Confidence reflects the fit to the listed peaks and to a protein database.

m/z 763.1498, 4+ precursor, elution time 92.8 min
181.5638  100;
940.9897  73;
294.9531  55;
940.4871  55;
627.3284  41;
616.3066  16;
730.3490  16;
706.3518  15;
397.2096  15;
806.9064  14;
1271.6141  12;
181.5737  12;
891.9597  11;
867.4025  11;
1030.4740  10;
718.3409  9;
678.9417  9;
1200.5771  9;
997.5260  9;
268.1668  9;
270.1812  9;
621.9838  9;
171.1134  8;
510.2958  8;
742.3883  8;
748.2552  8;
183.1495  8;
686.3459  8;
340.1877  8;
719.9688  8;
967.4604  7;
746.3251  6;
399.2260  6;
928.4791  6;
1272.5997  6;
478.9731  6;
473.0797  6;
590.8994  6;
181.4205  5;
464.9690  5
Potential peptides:
  AVVEFGDPIEIPK[+42.0106]ELVAK[+42.0106]YHNPETNR: 0.90
Modifications: acetylation on K13 and acetylation on K18 | Precursor error: +4.7 ppm | Backbone bonds with an ion: 15 of 25 | Protein match: Glycerol-3-phosphate O-acyltransferase 1 (SCT1, P32784) | Taxon: Saccharomyces cerevisiae
Explained peaks:
m/z 171.1134: b2
m/z 270.1812: b3
m/z 340.1877: PIE internal
m/z 397.2096: PK[+42.0106]E internal
m/z 399.2260: b4
m/z 510.2958: EIPK[+42.0106] internal
m/z 616.3066: y5
m/z 627.3284: y15+++
m/z 718.3409: b7
m/z 730.3490: y6
m/z 742.3883: y12++
m/z 806.9064: y13++
m/z 867.4025: y7
m/z 891.9597: y14++
m/z 928.4791: b9
m/z 940.4871: y15++
m/z 940.9897: y15++ iso1
m/z 1030.4740: y8
m/z 1200.5771: y9
m/z 1271.6141: y10

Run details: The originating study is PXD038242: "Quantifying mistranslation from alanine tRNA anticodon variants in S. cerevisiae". Sample: Saccharomyces cerevisiae. Enzyme: trypsin. Run on Orbitrap Eclipse, fragmented with HCD.